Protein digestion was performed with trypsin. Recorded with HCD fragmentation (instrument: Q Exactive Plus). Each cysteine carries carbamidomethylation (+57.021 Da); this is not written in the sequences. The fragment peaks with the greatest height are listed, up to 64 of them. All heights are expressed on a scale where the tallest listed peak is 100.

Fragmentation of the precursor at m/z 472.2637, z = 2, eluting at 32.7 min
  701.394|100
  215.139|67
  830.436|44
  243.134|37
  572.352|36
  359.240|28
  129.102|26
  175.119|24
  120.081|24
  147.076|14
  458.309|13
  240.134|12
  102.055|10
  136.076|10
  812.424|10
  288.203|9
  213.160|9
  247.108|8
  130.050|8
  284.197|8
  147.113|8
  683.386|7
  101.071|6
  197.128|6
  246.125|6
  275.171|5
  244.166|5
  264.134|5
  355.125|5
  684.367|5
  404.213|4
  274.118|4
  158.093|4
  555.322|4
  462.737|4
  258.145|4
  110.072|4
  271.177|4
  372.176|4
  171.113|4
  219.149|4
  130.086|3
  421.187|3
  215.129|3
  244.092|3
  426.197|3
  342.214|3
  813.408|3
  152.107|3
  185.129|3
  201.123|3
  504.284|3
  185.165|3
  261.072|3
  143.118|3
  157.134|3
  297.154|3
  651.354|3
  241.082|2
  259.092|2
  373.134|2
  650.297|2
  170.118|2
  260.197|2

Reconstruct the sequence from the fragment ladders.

The precursor has m/z 472.2637 and charge 2+, which gives a neutral mass of 942.513 Da.

Reading the y ions from the C-terminus, with water plus a proton (19.018) as the start:
y1 175.119: +156.101 = R
y2 288.203: +113.084 = L/I
y3 359.240: +71.037 = A
y4 458.309: +99.069 = V
y5 572.352: +114.043 = N
y6 701.394: +129.042 = E
y7 830.436: +129.042 = E
Beyond the last y ion, up to the whole peptide (MH+): 113.08 = L/I

Starting from a proton (1.007), the b series reads from the N-terminus:
b2 243.134: +242.127 = possibly E + L/I, or K + N (order not shown)
b3 372.176: +129.042 = E

Sequence matched: LEENVALR (theoretical mass 942.513 Da). Telling L from I takes more than these masses.

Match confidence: almost certain, 99%
Peak labels: 102.055 Imm-E; 143.118 internal VA-CO; 157.134 internal AL-CO; 158.093 y1-NH3+; 171.113 internal VA; 175.119 y1+; 185.129 internal AL; 215.139 a2+; 241.082 internal EE-H2O; 243.134 b2+; 244.092 internal EN; 259.092 internal EE; 271.177 y2-NH3+; 284.197 internal VAL; 288.203 y2+; 342.214 y3-NH3+; 355.125 internal EEN-H2O; 359.240 y3+; 372.176 b3+; 373.134 internal EEN; 458.309 y4+; 555.322 y5-NH3+; 572.352 y5+; 683.386 y6-H2O+; 684.367 y6-NH3+; 701.394 y6+; 812.424 y7-H2O+; 813.408 y7-NH3+; 830.436 y7+